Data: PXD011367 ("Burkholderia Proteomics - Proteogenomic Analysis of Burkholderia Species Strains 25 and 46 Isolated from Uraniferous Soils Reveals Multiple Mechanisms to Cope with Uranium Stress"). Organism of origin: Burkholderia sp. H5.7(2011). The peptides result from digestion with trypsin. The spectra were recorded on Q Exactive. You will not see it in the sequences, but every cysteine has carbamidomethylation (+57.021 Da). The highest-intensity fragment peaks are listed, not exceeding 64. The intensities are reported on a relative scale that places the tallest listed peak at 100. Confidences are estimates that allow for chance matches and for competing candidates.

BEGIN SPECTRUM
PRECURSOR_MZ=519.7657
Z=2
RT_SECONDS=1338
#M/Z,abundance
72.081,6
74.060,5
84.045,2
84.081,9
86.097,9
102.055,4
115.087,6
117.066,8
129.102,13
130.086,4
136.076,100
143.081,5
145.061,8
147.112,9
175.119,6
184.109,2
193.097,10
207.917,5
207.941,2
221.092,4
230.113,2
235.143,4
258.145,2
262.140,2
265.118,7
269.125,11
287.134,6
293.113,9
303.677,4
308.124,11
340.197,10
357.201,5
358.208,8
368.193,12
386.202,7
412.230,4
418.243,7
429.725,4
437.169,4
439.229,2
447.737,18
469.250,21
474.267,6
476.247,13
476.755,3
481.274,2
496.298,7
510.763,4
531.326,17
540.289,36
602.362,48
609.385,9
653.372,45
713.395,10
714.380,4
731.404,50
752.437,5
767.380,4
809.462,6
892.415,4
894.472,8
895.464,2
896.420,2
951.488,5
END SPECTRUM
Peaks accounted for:
147.112,y1 +K
262.140,y2 +D
418.243,y3 +R
531.326,y4 +L
602.362,y5 +A
731.404,y6 +E
894.472,y7 +Y
447.737,y7 2+
951.488,y8 +G
476.247,y8 2+
145.061,b2 +SG
308.124,b3 +Y
437.169,b4 +E
892.415,b8
129.102,y1-H2O
130.086,y1-NH3
713.395,y6-H2O
714.380,y6-NH3
357.201,y6-H2O 2+
439.229,y7-NH3 2+
117.066,a2
510.763,precursor-H2O 2+
193.097,int GY-CO
221.092,int GY
265.118,int YE-CO
293.113,int YE
84.045,immonium E-H2O
84.081,immonium K-NH3
86.097,immonium L/I
102.055,immonium E
136.076,immonium Y
Leading candidate: SGYEALRDK, 99%
PTMs: none | Theoretical neutral mass: 1037.5142 Da | Precursor neutral mass: 1037.517 Da | Residues whose order the peaks leave open: none